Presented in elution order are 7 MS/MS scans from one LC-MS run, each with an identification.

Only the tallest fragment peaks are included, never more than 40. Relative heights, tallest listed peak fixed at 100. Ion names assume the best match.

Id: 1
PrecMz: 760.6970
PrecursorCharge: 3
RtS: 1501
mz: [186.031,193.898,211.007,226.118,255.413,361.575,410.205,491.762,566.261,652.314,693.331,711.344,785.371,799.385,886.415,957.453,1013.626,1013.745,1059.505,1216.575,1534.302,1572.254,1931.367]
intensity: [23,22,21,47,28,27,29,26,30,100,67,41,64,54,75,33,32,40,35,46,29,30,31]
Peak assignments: 652.31 -> y5; 799.39 -> y6 +F; 886.42 -> y7 +S; 957.45 -> y8 +A; 1216.58 -> y11 +SAT; 785.37 -> y14 2+ +PQQ; 226.12 -> b2 +QP; 711.34 -> b6; 566.26 -> b5-NH3; 693.33 -> b6-H2O
Shortlist:
1. QPTQQQPQQSATASFPQHDR: probable
Elemental formula: C95H146N32O34
From protein: Uncharacterized protein (CTHT_0011520, G0S0W9)
Location: 1341-1360
Order not fixed by the main ion series: Q1-P2, T3-Q6, P7-Q9, S10-T12, P16-R20

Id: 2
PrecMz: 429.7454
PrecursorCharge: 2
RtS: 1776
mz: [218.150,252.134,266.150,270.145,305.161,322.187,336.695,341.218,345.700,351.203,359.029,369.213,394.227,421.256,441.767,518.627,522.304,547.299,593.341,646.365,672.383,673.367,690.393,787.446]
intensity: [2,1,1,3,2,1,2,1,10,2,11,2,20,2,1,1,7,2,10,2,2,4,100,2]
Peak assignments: 322.19 -> y2 +FR; 421.26 -> y3 +V; 522.30 -> y4 +T; 593.34 -> y5 +A; 690.39 -> y6 +P; 345.70 -> y6 2+; 787.45 -> y7 +P; 394.23 -> y7 2+; 266.15 -> b3 +APP; 305.16 -> y2-NH3; 672.38 -> y6-H2O; 673.37 -> y6-NH3; 336.70 -> y6-H2O 2+; 252.13 -> internal PAT-H2O; 270.15 -> internal PAT; 369.21 -> internal PATV
Shortlist:
1. APPATVFR: secure
Elemental formula: C40H63N11O10
From protein: Putative heme binding protein (CTHT_0035090, G0S6P2)
Location: 53-60
Order not fixed by the main ion series: F7-R8

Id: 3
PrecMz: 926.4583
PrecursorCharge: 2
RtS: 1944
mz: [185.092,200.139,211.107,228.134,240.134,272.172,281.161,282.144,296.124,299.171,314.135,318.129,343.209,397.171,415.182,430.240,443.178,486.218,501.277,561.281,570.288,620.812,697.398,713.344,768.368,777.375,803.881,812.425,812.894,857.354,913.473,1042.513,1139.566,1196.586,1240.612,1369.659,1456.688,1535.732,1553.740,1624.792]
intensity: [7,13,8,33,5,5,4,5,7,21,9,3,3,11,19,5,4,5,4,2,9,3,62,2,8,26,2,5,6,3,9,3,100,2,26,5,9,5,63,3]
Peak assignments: 272.17 -> y2 +PR; 343.21 -> y3 +A; 430.24 -> y4 +S; 501.28 -> y5 +A; 697.40 -> y7 +PV; 812.43 -> y8 +D; 913.47 -> y9 +T; 1042.51 -> y10 +E; 1139.57 -> y11 +P; 570.29 -> y11 2+; 1240.61 -> y12 +T; 620.81 -> y12 2+; 1369.66 -> y13 +E; 1456.69 -> y14 +S; 1553.74 -> y15 +P; 777.38 -> y15 2+; 1624.79 -> y16 +A; 812.89 -> y16 2+; 228.13 -> b2 +NL; 299.17 -> b3 +A; 713.34 -> b7; 561.28 -> y11-H2O 2+; 1535.73 -> y15-H2O; 768.37 -> y15-H2O 2+; 803.88 -> y16-H2O 2+; 211.11 -> b2-NH3; 281.16 -> b3-H2O; 282.14 -> b3-NH3; 200.14 -> a2; 185.09 -> internal PS; 296.12 -> internal PSE-H2O; 314.14 -> internal PSE; 318.13 -> internal SET; 415.18 -> internal PSET; 443.18 -> internal PETD
Shortlist:
1. NLAPSETPETDPVASAPR: secure
Elemental formula: C78H126N22O30
From protein: Superoxide dismutase (CTHT_0068710, G0SH51)
Location: 113-130
Order not fixed by the main ion series: N1-L2, P12-V13, P17-R18

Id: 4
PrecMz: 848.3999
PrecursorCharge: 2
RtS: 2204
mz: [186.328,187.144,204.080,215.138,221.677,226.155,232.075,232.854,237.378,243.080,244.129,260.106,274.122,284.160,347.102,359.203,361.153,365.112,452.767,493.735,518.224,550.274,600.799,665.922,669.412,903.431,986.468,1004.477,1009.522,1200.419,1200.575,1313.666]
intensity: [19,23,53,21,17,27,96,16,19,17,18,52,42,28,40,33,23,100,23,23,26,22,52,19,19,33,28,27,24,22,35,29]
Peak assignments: 365.11 -> y3 +C(cam)AD; 260.11 -> b2 +VC(cam); 361.15 -> b3 +T; 903.43 -> b8; 1004.48 -> b9 +T; 347.10 -> y3-H2O; 986.47 -> b9-H2O; 493.74 -> b9-H2O 2+; 550.27 -> b10-H2O 2+; 600.80 -> b11-H2O 2+; 1313.67 -> b12-H2O; 187.14 -> internal TL-CO; 204.08 -> internal C(cam)A-CO; 215.14 -> internal TL; 232.08 -> internal C(cam)A; 244.13 -> internal KD; 274.12 -> internal LC(cam)
Shortlist:
1. VC(cam)TAEKDVTLTLC(cam)AD: probable
Elemental formula: C69H118N18O27S2
From protein: Bys1 family protein (CTHT_0027570, G0S763)
Location: 141-155
Order not fixed by the main ion series: V1-C2, A4-V8, L10-L12, C13-D15

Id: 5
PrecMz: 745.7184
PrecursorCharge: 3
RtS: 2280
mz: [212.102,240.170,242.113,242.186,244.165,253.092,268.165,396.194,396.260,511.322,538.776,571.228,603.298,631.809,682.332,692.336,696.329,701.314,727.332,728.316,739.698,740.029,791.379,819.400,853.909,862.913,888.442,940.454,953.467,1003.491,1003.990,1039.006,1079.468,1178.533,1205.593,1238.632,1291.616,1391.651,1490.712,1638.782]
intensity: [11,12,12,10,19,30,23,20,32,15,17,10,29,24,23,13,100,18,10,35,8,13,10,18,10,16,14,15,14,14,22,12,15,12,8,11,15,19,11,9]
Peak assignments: 244.17 -> y2 +KP; 511.32 -> y5 +PGL; 253.09 -> b2 +HD; 212.10 -> b4 2+ +LG; 791.38 -> b7 +RPD; 396.19 -> b7 2+; 538.78 -> b10 2+ +ITA; 1205.59 -> b11 +E; 603.30 -> b11 2+; 631.81 -> b12 2+ +G; 1391.65 -> b13 +E; 696.33 -> b13 2+; 1490.71 -> b14 +V; 819.40 -> b15 2+ +F; 862.91 -> b16 2+ +S; 396.26 -> y4-H2O; 853.91 -> b16-H2O 2+; 242.11 -> internal SPG; 242.19 -> internal LK; 268.17 -> internal PGL
Shortlist:
1. HDLGRPDITAEGEVFSPGLKP: secure
Elemental formula: C99H155N27O32
From protein: MOZ protein represents a chromatin-associated acetyltransferase (CTHT_0027070, G0S6W1)
Location: 433-453
Order not fixed by the main ion series: H1-D2, L3-G4, R5-D7, I8-A10, P17-L19, K20-P21
Probable co-eluting peptide: GTATEDQIKLVEEEMEKER [z=3] - 692.34 -> y5; 1079.47 -> y8; 1178.53 -> y9; 1291.62 -> y10

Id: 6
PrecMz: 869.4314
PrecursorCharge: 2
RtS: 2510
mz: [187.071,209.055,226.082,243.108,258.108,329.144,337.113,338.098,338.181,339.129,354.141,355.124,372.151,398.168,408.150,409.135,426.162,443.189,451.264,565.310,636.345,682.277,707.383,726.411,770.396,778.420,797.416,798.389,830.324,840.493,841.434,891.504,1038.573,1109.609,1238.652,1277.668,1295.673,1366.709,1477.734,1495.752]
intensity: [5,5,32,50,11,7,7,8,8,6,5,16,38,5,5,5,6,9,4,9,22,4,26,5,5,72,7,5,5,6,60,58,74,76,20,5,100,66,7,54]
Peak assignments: 338.18 -> y2 +YR; 451.26 -> y3 +I; 565.31 -> y4 +N; 636.35 -> y5 +A; 707.38 -> y6 +A; 778.42 -> y7 +A; 891.50 -> y8 +I; 1038.57 -> y9 +F; 1109.61 -> y10 +A; 1238.65 -> y11 +E; 1295.67 -> y12 +G; 1366.71 -> y13 +A; 1495.75 -> y14 +E; 243.11 -> b2 +NQ; 372.15 -> b3 +E; 443.19 -> b4 +A; 1277.67 -> y12-H2O; 1477.73 -> y14-H2O; 226.08 -> b2-NH3; 354.14 -> b3-H2O; 355.12 -> b3-NH3; 426.16 -> b4-NH3; 682.28 -> b7-H2O; 830.32 -> b8-NH3; 187.07 -> internal GE; 258.11 -> internal QE; 329.14 -> internal QEA
Shortlist:
1. NQEAGEAFIAAANIYR: secure
Elemental formula: C76H116N22O25
From protein: Vesicular-fusion protein sec17-like protein (CTHT_0008760, G0S051)
Location: 52-67
Order not fixed by the main ion series: N1-Q2, Y15-R16

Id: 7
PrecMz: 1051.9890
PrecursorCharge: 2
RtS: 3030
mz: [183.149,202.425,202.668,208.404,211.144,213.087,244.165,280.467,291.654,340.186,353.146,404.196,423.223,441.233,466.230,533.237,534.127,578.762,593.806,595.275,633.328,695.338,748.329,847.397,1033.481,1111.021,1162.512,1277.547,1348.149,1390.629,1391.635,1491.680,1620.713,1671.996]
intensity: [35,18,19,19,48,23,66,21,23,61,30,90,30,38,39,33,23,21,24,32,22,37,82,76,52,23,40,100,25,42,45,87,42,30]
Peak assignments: 244.17 -> y2 +PK; 404.20 -> y3 +C(cam); 533.24 -> y4 +E; 748.33 -> y6 +NT; 847.40 -> y7 +V; 1033.48 -> y8 +W; 1162.51 -> y9 +E; 1277.55 -> y10 +D; 1390.63 -> y11 +L; 1491.68 -> y12 +T; 1620.71 -> y13 +E; 353.15 -> b4-NH3; 466.23 -> b5-NH3; 595.28 -> b6-NH3; 695.34 -> b7-H2O; 183.15 -> internal PL-CO; 211.14 -> internal PL; 340.19 -> internal PLE; 441.23 -> internal PLET; 1391.64 -> y11 isotope
Shortlist:
1. TGNPLETLDEWVNTEC(cam)PK: secure
Elemental formula: C90H139N23O33S
From protein: leucine--tRNA ligase (CTHT_0067600, G0SGU5)
Location: 521-538
Order not fixed by the main ion series: T1-L5, N13-T14, P17-K18

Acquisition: The sample under study is from Thermochaetoides thermophila. Experimental condition: material: purified mitochondrial complex I. Digestion protease: trypsin. Spectra from Orbitrap Fusion Lumos, fragmentation method HCD.